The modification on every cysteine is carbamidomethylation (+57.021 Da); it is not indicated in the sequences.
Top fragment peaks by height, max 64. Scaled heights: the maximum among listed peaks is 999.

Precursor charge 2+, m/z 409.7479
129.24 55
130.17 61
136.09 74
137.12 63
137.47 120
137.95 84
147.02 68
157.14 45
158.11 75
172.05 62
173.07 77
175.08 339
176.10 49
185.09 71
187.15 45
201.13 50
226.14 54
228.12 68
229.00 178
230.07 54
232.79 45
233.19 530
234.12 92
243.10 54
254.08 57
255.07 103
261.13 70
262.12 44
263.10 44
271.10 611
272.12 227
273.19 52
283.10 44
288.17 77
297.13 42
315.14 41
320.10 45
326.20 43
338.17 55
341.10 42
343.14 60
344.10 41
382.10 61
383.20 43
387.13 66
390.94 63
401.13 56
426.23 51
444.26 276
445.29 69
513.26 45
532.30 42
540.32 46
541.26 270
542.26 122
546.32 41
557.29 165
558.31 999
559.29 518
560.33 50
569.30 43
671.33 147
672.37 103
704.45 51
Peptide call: FINGVLR 99%
Modified residues: none
Elemental formula: C38H63N11O9
Mass error: +0.3 ppm
Intensity explained: 41%
Bonds covered: 5 of 6
Measured neutral mass: 817.481 Da
Order not shown by the fragments: G4-V5
Peak labels:
y5 558.31
a2 233.19
y1 175.08
y4 444.26
y5-NH3 541.26
y6 671.33
y5-NH3 iso1 542.26
y2 288.17
y1-NH3 158.11
b2 261.13
y4 iso1 445.29
b2-H2O 243.10
b5-H2O 513.26

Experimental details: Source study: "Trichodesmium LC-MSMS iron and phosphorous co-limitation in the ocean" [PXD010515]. Organism(s): Trichodesmium erythraeum IMS101. Experimental condition: strain: IMS101. The proteins underwent trypsin digestion. The instrument in this experiment was Orbitrap Fusion. MS2 resolution: low (0.5 m/z tolerance).